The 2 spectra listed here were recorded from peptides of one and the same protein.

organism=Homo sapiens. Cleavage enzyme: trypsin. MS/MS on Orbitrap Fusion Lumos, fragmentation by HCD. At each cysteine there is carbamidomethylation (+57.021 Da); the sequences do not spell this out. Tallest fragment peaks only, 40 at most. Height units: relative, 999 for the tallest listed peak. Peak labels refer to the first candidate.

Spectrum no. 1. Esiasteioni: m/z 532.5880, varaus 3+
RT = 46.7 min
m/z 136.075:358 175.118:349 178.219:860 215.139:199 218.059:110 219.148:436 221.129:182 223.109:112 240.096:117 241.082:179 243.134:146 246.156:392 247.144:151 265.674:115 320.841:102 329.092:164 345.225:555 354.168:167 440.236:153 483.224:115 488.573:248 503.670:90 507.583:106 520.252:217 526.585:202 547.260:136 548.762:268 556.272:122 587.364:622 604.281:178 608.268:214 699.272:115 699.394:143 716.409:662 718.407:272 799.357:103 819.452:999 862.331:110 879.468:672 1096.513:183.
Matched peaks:
mz,ion
175.118,y1 +R
246.156,y2 +A
345.225,y3 +V
587.364,y4 +K(+114.04)
716.409,y5 +E
879.468,y6 +Y
440.236,y6(2+)
520.252,y7(2+) +C
1096.513,y8 +G
548.762,y8(2+)
604.281,y9-H2O(2+)
240.096,b2-H2O
241.082,b2-NH3
354.168,b3-NH3
699.272,b6-H2O
862.331,b7-H2O
526.585,parent-H2O(3+)
215.139,internal EL-CO
218.059,internal GC
243.134,internal EL
136.075,Y immonium
ID: QELEGCYEK(+114.04)VAR
How sure: firm, 99%

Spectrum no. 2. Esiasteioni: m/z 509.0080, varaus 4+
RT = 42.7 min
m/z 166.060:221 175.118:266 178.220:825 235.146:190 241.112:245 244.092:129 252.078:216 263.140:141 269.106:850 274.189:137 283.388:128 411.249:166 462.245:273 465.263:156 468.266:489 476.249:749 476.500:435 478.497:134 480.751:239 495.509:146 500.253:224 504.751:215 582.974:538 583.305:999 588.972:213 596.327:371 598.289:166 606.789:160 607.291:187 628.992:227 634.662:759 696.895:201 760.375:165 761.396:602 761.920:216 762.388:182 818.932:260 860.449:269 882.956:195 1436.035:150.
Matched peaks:
mz,ion
175.118,y1 +R
274.189,y2 +V
411.249,y3 +H
468.266,y4 +G
596.327,y5 +Q
696.895,y11(2+)
818.932,y13(2+) +DE
882.956,y14(2+) +Q
588.972,y14(3+)
634.662,y15(3+) +H
476.249,y15(4+)
269.106,b2 +MH
598.289,b10(2+)
241.112,a2
504.751,parent-NH3(4+)
476.500,y15(4+) isotope
ID: MHQDEGLRDLK(+114.04)QGHVR
How sure: firm, 99%

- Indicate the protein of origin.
  Angiomotin (AMOT, Q4VCS5).

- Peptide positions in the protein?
  MHQDEGLRDLKQGHVR (157-172), QELEGCYEKVAR (450-461).

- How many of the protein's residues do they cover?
  Sequence coverage: 28/1084 residues, 3%.